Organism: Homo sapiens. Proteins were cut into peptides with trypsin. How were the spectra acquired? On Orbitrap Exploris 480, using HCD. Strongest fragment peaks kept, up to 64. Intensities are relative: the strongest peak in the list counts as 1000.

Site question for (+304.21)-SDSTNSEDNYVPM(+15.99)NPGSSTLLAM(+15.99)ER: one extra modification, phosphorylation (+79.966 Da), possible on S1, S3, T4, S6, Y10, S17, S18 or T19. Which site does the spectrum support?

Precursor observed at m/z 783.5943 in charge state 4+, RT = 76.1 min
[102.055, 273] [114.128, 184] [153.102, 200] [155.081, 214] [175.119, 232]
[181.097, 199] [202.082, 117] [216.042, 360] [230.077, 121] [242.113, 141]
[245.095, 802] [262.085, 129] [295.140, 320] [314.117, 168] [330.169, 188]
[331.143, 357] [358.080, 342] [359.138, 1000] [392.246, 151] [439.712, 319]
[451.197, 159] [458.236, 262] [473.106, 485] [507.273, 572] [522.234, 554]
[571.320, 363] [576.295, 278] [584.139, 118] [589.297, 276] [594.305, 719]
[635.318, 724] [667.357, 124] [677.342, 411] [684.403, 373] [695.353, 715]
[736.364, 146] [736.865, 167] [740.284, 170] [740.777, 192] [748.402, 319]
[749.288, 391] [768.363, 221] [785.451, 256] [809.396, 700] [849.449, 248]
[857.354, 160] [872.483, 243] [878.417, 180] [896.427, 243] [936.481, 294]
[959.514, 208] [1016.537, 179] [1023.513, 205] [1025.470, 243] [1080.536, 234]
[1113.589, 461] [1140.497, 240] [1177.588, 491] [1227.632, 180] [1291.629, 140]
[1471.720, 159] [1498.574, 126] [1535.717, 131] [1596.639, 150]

Y10 fits b6 at 896.427, b7 at 1025.470 and b8 at 1140.497; the alternative, S6, fails to. Judged by b4 at 695.353, b6 at 896.427 and b7 at 1025.470, the fit is to Y10 and not to T4. It is Y10, and not S3, that fits b3 at 594.305, b4 at 695.353 and b7 at 1025.470. The site turns out to be Y10: (+304.21)-SDSTNSEDNY(+79.97)VPM(+15.99)NPGSSTLLAM(+15.99)ER.

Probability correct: 0.99
Peak annotations: 102.055 [immonium E] | 155.081 [int. PG] | 175.119 [y1] | 202.082 [int. NS] | 216.042 [immonium Y(ph)] | 230.077 [int. DN] | 242.113 [int. PGS] | 245.095 [int. PM(+15.99)] | 262.085 [int. M(+15.99)N] | 358.080 [int. NY(+79.97)] | 359.138 [int. PM(+15.99)N] | 392.246 [b1] | 451.197 [y3] | 458.236 [y4-CH4SO] | 473.106 [int. DNY(+79.97)] | 507.273 [b2] | 522.234 [y4] | 571.320 [y5-CH4SO] | 576.295 [b3-H2O] | 589.297 [y11²⁺] | 594.305 [b3] | 635.318 [y5] | 667.357 [a4] | 677.342 [b4-H2O] | 684.403 [y6-CH4SO] | 695.353 [b4] | 736.364 [y14-CH4SO²⁺] | 736.865 [y14-CH4SO²⁺+i] | 748.402 [y6] | 768.363 [y14²⁺] | 785.451 [y7-CH4SO] | 809.396 [b5] | 849.449 [y7] | 872.483 [y8-CH4SO] | 878.417 [b6-H2O] | 896.427 [b6] | 936.481 [y8] | 959.514 [y9-CH4SO] | 1016.537 [y10-CH4SO] | 1023.513 [y9] | 1025.470 [b7] | 1080.536 [y10] | 1113.589 [y11-CH4SO] | 1140.497 [b8] | 1177.588 [y11] | 1227.632 [y12-CH4SO] | 1291.629 [y12] | 1471.720 [y14-CH4SO] | 1535.717 [y14] | 1596.639 [b11]